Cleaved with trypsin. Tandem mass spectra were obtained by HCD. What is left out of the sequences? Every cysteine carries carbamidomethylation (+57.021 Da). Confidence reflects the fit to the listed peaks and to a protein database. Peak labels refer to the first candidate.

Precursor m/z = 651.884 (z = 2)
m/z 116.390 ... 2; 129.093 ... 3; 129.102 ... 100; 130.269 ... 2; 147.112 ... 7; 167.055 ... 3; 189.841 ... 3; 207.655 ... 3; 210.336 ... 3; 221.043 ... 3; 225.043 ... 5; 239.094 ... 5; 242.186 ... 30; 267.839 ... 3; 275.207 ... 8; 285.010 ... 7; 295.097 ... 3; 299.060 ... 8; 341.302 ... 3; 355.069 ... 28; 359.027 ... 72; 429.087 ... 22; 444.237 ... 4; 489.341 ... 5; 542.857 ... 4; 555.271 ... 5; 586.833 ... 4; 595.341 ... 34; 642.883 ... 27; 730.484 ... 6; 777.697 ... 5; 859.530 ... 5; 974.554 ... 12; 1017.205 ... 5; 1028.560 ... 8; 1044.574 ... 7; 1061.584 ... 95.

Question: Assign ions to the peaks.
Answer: 147.112 = y1, 275.207 = y2, 489.341 = y4, 730.484 = y6, 859.530 = y7, 974.554 = y8, 1061.584 = y9, 595.341 = y10++, 242.186 = b2, 1028.560 = b9, 129.102 = y1-H2O, 586.833 = y10-NH3++, 555.271 = b5-H2O, 642.883 = precursor-H2O++

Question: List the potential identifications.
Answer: LKSDELQTIKK
ID confidence: near certain

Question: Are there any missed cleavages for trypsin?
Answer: Yes, 2; the enzyme did not cut after K2 and K10.

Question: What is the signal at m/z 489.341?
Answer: That peak, m/z 489.341, is y4: the last 4 residues (TIKK), charge 1+.

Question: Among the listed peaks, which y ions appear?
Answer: y1, y2, y4, y6, y7, y8, y9 and y10.